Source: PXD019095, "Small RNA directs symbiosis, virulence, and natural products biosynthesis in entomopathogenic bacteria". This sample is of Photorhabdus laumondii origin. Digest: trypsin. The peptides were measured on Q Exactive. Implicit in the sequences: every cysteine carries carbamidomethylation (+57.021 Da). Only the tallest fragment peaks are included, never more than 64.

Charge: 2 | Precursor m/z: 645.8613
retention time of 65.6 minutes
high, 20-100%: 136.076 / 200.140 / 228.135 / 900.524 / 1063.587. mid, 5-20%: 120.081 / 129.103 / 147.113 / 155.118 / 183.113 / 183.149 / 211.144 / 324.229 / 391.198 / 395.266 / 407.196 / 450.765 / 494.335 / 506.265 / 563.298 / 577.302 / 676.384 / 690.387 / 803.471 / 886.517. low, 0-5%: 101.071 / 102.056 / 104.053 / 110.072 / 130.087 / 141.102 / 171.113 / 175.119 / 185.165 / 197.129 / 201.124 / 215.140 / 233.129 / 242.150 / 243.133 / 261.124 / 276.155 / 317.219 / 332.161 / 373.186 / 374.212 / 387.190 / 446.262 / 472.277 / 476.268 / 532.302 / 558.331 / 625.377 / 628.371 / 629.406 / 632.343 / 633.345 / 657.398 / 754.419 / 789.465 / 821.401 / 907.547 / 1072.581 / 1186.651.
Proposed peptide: NIYPLLAVMEK
Confidence: 99%
Mods: none
Calculated monoisotopic mass: 1289.7053 Da
Precursor error: +2.1 ppm
Bonds covered: 9 of 10
Protein's organism: Photorhabdus laumondii
Observed mass: 1289.708 Da
Order not shown by the fragments: N1-I2
Assignments: 102.056 is imm(E); 104.053 is imm(M); 129.103 is y1-H2O; 130.087 is y1-NH3; 136.076 is imm(Y); 147.113 is y1; 171.113 is int AV; 183.149 is int PL-CO; 200.140 is a2; 211.144 is int PL; 228.135 is b2; 233.129 is int YP-CO; 261.124 is int YP; 276.155 is y2; 324.229 is int PLL; 373.186 is b3-H2O; 374.212 is int IYP; 391.198 is b3; 395.266 is int PLLA; 407.196 is y3; 450.765 is y8 2+; 494.335 is int PLLAV; 506.265 is y4; 532.302 is y9 2+; 577.302 is y5; 625.377 is int PLLAVM; 690.387 is y6; 803.471 is y7; 900.524 is y8; 1063.587 is y9